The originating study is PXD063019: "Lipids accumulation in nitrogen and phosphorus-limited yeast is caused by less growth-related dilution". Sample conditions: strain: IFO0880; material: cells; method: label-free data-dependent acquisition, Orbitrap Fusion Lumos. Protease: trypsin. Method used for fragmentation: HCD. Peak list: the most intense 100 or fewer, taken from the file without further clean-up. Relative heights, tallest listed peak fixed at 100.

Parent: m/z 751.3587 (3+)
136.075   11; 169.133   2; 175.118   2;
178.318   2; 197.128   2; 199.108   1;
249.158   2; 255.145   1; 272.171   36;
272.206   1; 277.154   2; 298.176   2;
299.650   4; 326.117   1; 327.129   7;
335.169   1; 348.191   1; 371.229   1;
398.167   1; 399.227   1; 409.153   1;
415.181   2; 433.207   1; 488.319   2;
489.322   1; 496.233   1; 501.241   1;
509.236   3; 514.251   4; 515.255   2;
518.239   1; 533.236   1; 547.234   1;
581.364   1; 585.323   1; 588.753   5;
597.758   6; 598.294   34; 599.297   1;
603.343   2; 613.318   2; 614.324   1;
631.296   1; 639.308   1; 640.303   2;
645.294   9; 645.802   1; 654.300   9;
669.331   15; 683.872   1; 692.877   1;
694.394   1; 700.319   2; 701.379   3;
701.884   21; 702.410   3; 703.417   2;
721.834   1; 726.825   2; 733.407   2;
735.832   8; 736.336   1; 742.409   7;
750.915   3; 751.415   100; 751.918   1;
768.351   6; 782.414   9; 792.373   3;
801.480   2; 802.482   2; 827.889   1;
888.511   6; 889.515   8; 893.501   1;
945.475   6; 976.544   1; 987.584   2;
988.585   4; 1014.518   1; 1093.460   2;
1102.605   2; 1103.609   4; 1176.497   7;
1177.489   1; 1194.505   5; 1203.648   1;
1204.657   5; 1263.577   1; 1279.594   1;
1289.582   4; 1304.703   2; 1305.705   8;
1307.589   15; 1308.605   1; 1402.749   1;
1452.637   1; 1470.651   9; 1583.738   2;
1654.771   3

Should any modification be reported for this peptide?
Yes. Present: N-ethylmaleimide on C9.

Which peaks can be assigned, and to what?
| m/z | ion |
|---|---|
| 175.118 | y1 +R |
| 272.171 | y2 +P |
| 501.241 | y5 +GGD |
| 598.294 | y6 +P |
| 299.650 | y6(2+) |
| 669.331 | y7 +A |
| 335.169 | y7(2+) |
| 782.414 | y8 +L |
| 945.475 | y9 +Y |
| 639.308 | b6 |
| 768.351 | b7 +E |
| 433.207 | b8(2+) +P |
| 1093.460 | b9 +C[Nethylmaleimide] |
| 547.234 | b9(2+) |
| 1194.505 | b10 +T |
| 597.758 | b10(2+) |
| 1307.589 | b11 +L |
| 654.300 | b11(2+) |
| 1470.651 | b12 +Y |
| 735.832 | b12(2+) |
| 1583.738 | b13 +L |
| 792.373 | b13(2+) |
| 1654.771 | b14 +A |
| 827.889 | b14(2+) |
| 255.145 | y2-NH3 |
| 1176.497 | b10-H2O |
| 588.753 | b10-H2O(2+) |
| 1289.582 | b11-H2O |
| 645.294 | b11-H2O(2+) |
| 1452.637 | b12-H2O |
| 726.825 | b12-H2O(2+) |
| 1279.594 | a11 |
| 249.158 | internal LY-CO |
| 277.154 | internal LY |
| 326.117 | internal PC[Nethylmaleimide] |
| 327.129 | internal PGGD |
| 348.191 | internal YLA |
| 136.075 | immonium Y |
| 599.297 | y6+i |
| 645.802 | b11-H2O(2+)+i |
| 736.336 | b12(2+)+i |

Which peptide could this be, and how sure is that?
1) ATTHLDEPC[Nethylmaleimide]TLYLAPGGDPR	high
Apparently also in the isolation window: VPTTDVSVVDLTVR (2+, m/z 750.92): b2 197.128, b3 298.176, y4 488.319, b5 514.251, y5 603.343, b6 613.318, y6 702.410, y7 801.480, y8 888.511, y9 987.584, y10 1102.605, y11 1203.648, y12 1304.703